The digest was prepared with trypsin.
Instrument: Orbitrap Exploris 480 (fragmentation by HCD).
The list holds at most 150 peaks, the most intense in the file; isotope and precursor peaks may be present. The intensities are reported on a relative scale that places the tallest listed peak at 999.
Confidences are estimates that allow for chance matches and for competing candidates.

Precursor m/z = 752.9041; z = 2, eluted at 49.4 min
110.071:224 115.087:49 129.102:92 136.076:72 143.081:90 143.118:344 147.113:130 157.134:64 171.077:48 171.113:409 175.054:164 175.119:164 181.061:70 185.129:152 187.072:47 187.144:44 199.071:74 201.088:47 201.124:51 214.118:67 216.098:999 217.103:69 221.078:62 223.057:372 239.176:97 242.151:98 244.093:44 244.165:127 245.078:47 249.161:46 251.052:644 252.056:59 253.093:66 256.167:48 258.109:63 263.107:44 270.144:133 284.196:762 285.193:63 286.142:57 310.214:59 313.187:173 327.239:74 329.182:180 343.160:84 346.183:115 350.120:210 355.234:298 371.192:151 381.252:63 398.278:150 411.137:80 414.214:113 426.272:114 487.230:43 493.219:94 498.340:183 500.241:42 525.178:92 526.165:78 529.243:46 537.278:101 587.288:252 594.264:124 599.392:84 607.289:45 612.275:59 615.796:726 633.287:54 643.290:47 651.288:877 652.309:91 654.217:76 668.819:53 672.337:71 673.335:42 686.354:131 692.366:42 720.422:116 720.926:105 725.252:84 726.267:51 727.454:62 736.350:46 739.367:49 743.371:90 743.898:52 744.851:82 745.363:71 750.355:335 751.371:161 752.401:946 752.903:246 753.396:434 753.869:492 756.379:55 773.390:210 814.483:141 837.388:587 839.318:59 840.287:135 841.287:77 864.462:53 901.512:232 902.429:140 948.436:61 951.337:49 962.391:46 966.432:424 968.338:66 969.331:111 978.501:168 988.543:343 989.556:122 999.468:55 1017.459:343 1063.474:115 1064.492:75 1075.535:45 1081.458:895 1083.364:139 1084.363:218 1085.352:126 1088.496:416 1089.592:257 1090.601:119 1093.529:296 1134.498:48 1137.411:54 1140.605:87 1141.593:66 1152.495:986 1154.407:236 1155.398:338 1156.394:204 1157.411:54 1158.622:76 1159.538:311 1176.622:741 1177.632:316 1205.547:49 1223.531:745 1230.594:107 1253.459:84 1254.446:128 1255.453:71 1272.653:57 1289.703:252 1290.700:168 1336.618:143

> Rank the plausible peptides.
SQISTSSSQTPLLR (confident, 99%)

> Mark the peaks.
  175.119 y1
  498.340 y4
  599.392 y5
  814.483 y7
  901.512 y8
  988.543 y9
  1089.592 y10
  1176.622 y11
  1289.703 y12
  216.098 b2
  329.182 b3
  1158.622 y11-H2O
  199.071 b2-NH3
  743.898 p-H2O²⁺
  752.903 p²⁺
  217.103 b2 isotope
  1090.601 y10 isotope
  1177.632 y11 isotope
  1290.700 y12 isotope
Likely also present: GILAADESVGTM(+15.99)GNR, 2+, precursor 753.87. Ions: b2 171.113, b3 284.196, y3 346.183, b4 355.234, b5 426.272, y4 493.219, y5 594.264, y6 651.288, y7 750.355, y8 837.388, y9 966.432, y10 1081.458, y11 1152.495, y12 1223.531, y13 1336.618